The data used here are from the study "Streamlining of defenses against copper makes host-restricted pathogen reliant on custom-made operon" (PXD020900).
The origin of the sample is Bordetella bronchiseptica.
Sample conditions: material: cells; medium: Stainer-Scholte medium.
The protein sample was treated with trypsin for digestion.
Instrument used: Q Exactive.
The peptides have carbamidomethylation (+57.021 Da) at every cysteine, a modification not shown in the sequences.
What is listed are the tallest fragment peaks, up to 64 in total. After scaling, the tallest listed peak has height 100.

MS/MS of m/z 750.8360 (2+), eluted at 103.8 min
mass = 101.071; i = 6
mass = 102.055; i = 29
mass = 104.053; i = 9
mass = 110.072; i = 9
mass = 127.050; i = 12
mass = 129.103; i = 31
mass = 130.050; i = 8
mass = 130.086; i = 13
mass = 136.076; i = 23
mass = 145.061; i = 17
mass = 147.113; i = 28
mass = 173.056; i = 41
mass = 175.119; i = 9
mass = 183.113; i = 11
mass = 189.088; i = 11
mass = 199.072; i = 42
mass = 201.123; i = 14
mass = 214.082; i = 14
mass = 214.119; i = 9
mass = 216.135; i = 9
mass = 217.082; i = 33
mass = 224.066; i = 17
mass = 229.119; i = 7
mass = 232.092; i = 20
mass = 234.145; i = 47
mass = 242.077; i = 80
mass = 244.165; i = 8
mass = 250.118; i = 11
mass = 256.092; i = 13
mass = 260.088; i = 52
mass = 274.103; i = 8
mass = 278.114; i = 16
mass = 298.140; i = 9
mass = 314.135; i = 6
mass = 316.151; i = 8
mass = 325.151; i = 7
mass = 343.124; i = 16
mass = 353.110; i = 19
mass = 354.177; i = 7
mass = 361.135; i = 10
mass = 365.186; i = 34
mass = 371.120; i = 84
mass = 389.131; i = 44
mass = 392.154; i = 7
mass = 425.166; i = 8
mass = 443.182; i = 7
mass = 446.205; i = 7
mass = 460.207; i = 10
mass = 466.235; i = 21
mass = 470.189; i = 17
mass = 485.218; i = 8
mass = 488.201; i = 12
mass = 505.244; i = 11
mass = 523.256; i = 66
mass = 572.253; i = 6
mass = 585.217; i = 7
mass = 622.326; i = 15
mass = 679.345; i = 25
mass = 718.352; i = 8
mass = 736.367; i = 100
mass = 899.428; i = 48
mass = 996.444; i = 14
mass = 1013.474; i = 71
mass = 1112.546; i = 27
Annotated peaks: y1 +K = 147.113; y2 +S = 234.145; y3 +M = 365.186; y4 +T = 466.235; y5 +G = 523.256; y6 +V = 622.326; y7 +G = 679.345; y8 +G = 736.367; y9 +Y = 899.428; y10 +N = 1013.474; y11 +V = 1112.546; b2 +DG = 173.056; b3 +S = 260.088; b4 +E = 389.131; b5 +V = 488.201; y1-H2O = 129.103; y1-NH3 = 130.086; y2-H2O = 216.135; y5-H2O = 505.244; y8-H2O = 718.352; y10-NH3 = 996.444; b3-H2O = 242.077; b4-H2O = 371.120; b5-H2O = 470.189; b6-NH3 = 585.217; a2 = 145.061; a3 = 232.092; a4 = 361.135; a5 = 460.207; int. SE-CO = 189.088; int. SE-H2O = 199.072; int. EV-CO = 201.123; int. VN = 214.119; int. SE = 217.082; int. EV = 229.119; int. NY-CO = 250.118; int. GSE-H2O = 256.092; int. GSE = 274.103; int. NY = 278.114; int. SEV-H2O = 298.140; int. SEV = 316.151; int. NYGG = 392.154; immonium E = 102.055; immonium M = 104.053; immonium Y = 136.076
Interpretation: DGSEVNYGGVGTMSK, probability 0.99
Chemical formula: C61H97N17O25S; Calculated monoisotopic mass: 1499.6562 Da; Explained intensity: 87%; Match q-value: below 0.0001